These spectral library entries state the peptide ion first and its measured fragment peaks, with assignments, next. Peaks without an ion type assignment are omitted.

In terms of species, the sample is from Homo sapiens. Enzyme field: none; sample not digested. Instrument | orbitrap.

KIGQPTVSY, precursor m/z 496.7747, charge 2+
70.065 20 imm. P
72.082 36 imm. V
74.061 4 imm. T
84.045 5 imm. Q-NH3
84.081 27 imm. K-NH3
86.097 31 imm. L/I
101.071 4 imm. Q
136.075 51 imm. Y
159.112 4 internal VS-CO
171.113 6 internal IG
181.097 10 internal PT-H2O
182.081 100 y1
187.108 8 internal VS
199.108 7 internal PT
242.186 4 b2
251.102 10 y2-H2O
269.113 79 y2
280.165 11 internal PTV-H2O
298.177 13 internal PTV
385.208 9 internal PTVS
399.273 3 a4
410.237 14 b4-NH3
427.268 15 b4
548.274 2 y5-H2O
566.285 9 y5
607.355 34 b6-H2O
625.368 24 b6
696.439 14 a7
706.427 8 b7-H2O
707.415 6 b7-NH3
724.435 41 b7
793.455 6 b8-H2O
811.467 15 b8
Confidence: 99%

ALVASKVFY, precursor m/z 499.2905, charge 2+
72.081 53 imm. V
84.081 19 imm. K-NH3
86.097 100 imm. L/I
120.081 39 imm. F
136.076 27 imm. Y
157.133 86 a2
182.081 23 y1
185.128 62 b2
284.196 9 b3
287.171 11 internal ASK
315.204 5 internal SKV
329.150 5 y2
386.239 33 internal VASK
556.310 4 y4
643.344 14 y5
714.381 20 y6
813.445 7 y7
Confidence: 99%

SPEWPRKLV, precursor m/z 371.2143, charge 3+
84.081 7 imm. K-NH3
86.097 100 imm. L/I
118.086 8 y1
157.097 16 a2
159.091 8 imm. W
185.091 6 b2
306.712 5 y5^2
512.800 10 y8^2
612.418 54 y5
781.465 7 y6-NH3
798.503 38 y6
909.526 19 y7-H2O
927.541 11 y7
1024.591 55 y8
Confidence: 99%